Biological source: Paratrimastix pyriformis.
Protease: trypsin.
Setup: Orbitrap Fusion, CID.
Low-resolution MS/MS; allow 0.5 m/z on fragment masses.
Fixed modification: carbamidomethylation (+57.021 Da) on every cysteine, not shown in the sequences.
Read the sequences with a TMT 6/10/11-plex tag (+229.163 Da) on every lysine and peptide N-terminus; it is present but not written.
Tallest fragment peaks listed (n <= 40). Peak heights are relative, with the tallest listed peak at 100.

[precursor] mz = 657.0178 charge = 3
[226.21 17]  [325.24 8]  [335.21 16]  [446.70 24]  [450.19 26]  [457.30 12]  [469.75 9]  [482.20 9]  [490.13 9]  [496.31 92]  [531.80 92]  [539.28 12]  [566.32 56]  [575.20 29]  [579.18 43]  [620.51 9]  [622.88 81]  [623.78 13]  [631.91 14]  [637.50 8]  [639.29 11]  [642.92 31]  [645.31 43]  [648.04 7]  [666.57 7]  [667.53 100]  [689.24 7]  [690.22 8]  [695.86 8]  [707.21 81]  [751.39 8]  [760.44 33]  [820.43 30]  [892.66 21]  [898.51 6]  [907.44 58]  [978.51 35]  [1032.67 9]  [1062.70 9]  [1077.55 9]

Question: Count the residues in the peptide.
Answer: Length: 16 residues.

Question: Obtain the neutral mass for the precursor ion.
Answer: That works out to 1968.032 Da: (m/z − 1.00728) × 3.

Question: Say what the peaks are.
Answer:
335.21 → y2 +CR
450.19 → y3 +D
579.18 → y4 +E
707.21 → y5 +Q
820.43 → y6 +L
907.44 → y7 +S
978.51 → y8 +A
490.13 → y8²⁺
1077.55 → y9 +V
539.28 → y9²⁺
457.30 → b3 +VGA
667.53 → b5 +PL
892.66 → b7 +PQ
496.31 → b8²⁺ +V
1062.70 → b9 +A
531.80 → b9²⁺
575.20 → b10²⁺ +S
631.91 → b11²⁺ +L
695.86 → b12²⁺ +Q
760.44 → b13²⁺ +E
689.24 → y5-H2O
690.22 → y5-NH3
566.32 → b10-H2O²⁺
622.88 → b11-H2O²⁺
751.39 → b13-H2O²⁺

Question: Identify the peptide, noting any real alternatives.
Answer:
  VGAPLPQVASLQEDCR (99%)

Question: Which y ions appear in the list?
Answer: y2, y3, y4, y5, y6, y7, y8 and y9.

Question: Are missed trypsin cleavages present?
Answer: The peptide contains none.

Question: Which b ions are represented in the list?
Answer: b3, b5, b7, b8, b9, b10, b11, b12 and b13.

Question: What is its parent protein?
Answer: Tetratricopeptide repeat domain 4 (PAPYR_5568, A0ABQ8UM97), residues 291 to 306.